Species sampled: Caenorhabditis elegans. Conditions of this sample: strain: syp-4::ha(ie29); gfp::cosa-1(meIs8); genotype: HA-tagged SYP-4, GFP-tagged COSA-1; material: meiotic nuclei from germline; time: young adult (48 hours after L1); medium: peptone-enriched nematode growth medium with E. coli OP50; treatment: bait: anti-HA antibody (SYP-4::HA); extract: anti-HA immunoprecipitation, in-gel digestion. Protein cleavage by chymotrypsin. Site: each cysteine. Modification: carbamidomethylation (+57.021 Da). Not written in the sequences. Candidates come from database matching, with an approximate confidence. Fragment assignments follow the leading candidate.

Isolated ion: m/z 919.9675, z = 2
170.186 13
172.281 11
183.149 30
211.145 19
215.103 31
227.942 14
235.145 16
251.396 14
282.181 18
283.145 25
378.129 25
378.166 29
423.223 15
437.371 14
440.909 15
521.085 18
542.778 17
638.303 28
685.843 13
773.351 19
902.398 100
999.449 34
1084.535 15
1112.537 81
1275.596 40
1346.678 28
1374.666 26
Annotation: b8 = 773.351, b9 = 902.398, b10 = 999.449, b11 = 1112.537, b12 = 1275.596, b12^2 = 638.303, b13 = 1374.666, a11 = 1084.535, a13 = 1346.678, internal PI-CO = 183.149, internal PI = 211.145
Candidate sequences: {"RSAGENSAEPIYVVAIY": "90%"}
Elemental formula: C82H127N21O27
Monoisotopic mass: 1837.9210 Da
Intensity explained: 59%
Backbone bonds with an ion: 6 of 16
Protein: Large ribosomal subunit protein mL44 (mrpl-44, P34384)
Residues: 244-260
Organism: Caenorhabditis elegans
Neutral mass: 1837.920 Da
Residues the ladder does not order: R1-A8, V14-Y17